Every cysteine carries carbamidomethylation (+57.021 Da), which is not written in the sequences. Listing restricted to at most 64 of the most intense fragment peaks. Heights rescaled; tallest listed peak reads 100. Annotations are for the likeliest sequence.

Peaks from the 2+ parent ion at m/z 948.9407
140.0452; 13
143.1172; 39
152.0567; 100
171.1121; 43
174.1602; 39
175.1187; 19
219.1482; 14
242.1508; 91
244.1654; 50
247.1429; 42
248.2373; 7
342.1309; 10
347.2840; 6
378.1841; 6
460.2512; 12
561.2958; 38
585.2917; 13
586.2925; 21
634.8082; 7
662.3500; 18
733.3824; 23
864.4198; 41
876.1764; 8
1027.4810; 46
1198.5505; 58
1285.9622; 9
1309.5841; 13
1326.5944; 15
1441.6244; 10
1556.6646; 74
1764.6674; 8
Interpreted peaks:
  175.12 y1
  460.25 y4
  561.30 y5
  662.35 y6
  733.38 y7
  864.42 y8
  1027.48 y9
  1198.55 y11
  1326.59 y12
  1441.62 y13
  1556.66 y14
  171.11 b2
  242.15 b3
  1309.58 y12-NH3
  143.12 a2
Top hit: GIAVDDQGNYMATTGLDR, 0.99
Formula: C78H125N23O30S
Calculated monoisotopic mass: 1895.8683 Da
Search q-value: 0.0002
Source protein: WD repeat-containing protein 46 (wdr-46, Q19873)
Protein's organism: Caenorhabditis elegans

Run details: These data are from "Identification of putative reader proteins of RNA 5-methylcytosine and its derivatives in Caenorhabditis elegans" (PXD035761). The sample was sourced from Caenorhabditis elegans. Sample details: material: whole worm lysate, RNA bait pulldown; time: gravid adult; medium: NGM plates with E. coli HB101. The peptides result from digestion with trypsin. Tandem mass spectra were obtained on Q Exactive. Note that fragments of known charge are reported as if singly charged.